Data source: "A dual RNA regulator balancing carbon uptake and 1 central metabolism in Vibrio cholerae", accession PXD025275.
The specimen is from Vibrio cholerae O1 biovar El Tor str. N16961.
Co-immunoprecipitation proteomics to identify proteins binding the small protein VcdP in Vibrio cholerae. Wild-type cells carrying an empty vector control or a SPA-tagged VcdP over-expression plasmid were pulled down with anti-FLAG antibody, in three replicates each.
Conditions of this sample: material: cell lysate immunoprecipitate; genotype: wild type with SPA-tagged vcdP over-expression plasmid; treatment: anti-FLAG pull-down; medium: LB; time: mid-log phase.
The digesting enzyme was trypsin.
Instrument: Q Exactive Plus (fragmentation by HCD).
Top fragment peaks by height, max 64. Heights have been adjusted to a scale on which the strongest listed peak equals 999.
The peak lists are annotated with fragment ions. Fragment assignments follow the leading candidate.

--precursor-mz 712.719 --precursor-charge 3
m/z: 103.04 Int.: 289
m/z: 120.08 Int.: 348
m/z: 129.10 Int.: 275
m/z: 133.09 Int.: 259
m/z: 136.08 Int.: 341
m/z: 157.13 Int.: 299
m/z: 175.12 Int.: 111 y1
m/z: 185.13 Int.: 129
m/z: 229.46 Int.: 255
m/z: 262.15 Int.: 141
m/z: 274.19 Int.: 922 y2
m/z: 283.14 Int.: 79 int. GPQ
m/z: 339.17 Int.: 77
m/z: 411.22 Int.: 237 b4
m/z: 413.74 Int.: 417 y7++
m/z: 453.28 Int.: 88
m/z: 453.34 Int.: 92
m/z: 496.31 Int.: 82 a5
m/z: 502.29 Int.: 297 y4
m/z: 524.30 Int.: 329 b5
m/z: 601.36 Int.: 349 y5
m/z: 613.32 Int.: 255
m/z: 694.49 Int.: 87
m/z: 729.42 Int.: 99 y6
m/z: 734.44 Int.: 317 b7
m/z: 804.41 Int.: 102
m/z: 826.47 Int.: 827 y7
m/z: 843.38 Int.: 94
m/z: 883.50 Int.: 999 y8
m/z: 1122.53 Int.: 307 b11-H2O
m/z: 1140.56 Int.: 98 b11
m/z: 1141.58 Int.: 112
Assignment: APIELPIM[Oxidation]DGSLGPQVIDVR (secure, 99%)
Formula: C94H158N24O30S; Explained intensity: 63%; Cleavages seen: 11 of 19; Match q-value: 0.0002; From protein: Citrate synthase (VC_2092, Q9KQA8); Position in protein: 16-35; Neutral mass: 2135.135 Da